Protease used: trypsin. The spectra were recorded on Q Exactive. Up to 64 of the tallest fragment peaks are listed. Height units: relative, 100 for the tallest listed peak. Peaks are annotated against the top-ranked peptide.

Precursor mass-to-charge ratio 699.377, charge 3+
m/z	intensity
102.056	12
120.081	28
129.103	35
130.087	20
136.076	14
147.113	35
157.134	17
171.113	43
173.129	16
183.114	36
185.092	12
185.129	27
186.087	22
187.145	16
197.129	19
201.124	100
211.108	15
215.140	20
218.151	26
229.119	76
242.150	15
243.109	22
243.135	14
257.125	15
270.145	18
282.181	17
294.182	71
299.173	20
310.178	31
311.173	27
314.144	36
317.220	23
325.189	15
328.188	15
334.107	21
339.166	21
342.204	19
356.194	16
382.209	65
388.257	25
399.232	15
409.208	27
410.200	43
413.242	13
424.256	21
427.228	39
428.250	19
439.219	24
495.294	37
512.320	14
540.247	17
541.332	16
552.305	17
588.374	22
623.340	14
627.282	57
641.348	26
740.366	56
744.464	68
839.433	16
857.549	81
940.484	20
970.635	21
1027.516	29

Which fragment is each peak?
a_1 at 102.056, immonium F at 120.081, y_1-H2O at 129.103, y_1-NH3 at 130.087, y_1 at 147.113, internal LA-CO at 157.134, internal LA at 185.129, internal IT-CO at 187.145, internal IT-H2O at 197.129, a_2 at 201.124, b_2-H2O at 211.108, internal IT at 215.140, b_2 at 229.119, internal EL at 243.135, y_2 at 294.182, b_3-H2O at 310.178, y_5++ at 314.144, b_3 at 328.188, internal SMD at 334.107, internal VEL at 342.204, y_3 at 409.208, internal VELA at 413.242, b_4-H2O at 439.219, y_4 at 540.247, b_5-H2O at 552.305, b_6-H2O at 623.340, y_5 at 627.282, b_6 at 641.348, y_6 at 740.366, y_7 at 839.433, y_8 at 940.484, y_9 at 1027.516

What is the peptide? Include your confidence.
EVVELAITTLSTVLSMDFK
Conf.: confident

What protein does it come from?
Proteasome subunit alpha type 6 (pca-1, Q7S051), residues 193 to 211.

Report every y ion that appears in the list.
y1, y2, y3, y4, y5, y6, y7, y8 and y9.

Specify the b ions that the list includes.
b2, b3 and b6.

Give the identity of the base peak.
The identity of the m/z 201.124 peak is a_2: the first 2 residues (EV), charge 1+, minus CO.